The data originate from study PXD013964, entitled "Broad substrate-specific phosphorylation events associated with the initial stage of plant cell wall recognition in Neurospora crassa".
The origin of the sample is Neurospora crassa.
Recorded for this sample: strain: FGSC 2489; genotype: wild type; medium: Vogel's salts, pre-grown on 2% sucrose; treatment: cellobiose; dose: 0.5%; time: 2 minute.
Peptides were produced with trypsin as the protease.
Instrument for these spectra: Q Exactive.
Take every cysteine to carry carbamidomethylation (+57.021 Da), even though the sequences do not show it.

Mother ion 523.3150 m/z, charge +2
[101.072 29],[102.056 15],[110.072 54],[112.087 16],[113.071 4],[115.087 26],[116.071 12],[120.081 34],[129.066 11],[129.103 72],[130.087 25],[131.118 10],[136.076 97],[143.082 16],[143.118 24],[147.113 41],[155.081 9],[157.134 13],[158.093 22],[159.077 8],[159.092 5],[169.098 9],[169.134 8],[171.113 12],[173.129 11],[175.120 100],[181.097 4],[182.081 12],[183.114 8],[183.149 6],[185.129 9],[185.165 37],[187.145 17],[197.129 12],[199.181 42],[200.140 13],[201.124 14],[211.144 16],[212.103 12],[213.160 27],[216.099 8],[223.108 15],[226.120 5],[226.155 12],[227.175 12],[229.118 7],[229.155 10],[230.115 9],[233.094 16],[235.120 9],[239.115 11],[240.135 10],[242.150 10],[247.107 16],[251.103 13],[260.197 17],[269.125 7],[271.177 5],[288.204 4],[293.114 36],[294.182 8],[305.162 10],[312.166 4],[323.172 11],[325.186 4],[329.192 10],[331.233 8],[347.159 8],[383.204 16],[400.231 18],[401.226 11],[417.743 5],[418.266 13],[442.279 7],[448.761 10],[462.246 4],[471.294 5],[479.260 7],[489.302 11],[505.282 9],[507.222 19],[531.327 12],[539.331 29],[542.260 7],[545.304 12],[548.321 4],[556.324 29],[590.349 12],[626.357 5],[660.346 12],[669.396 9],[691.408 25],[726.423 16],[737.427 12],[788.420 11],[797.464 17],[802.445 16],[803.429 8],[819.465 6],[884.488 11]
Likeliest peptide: ILQTTASALK, probability 0.99
Mods: none
Monoisotopic mass: 1044.6179 Da
Error: -2.4 ppm
Matched intensity: 21%
Bond coverage: 8 of 9
Source protein: Mitochondrial escape protein 2 (msp-45, Q873L8)
Location: 490-499
Taxon: Neurospora crassa
Residues the ladder does not order: none
Explained peaks:
y1-H2O 129.103
a2 199.181
y1 147.113
imm(Q) 101.072
y1-NH3 130.087
y7 691.408
y2 260.197
y4 418.266
b2 227.175
y6 590.349
y8-H2O 2+ 401.226
y5 489.302
y3 331.233
y8 819.465
y5-H2O 471.294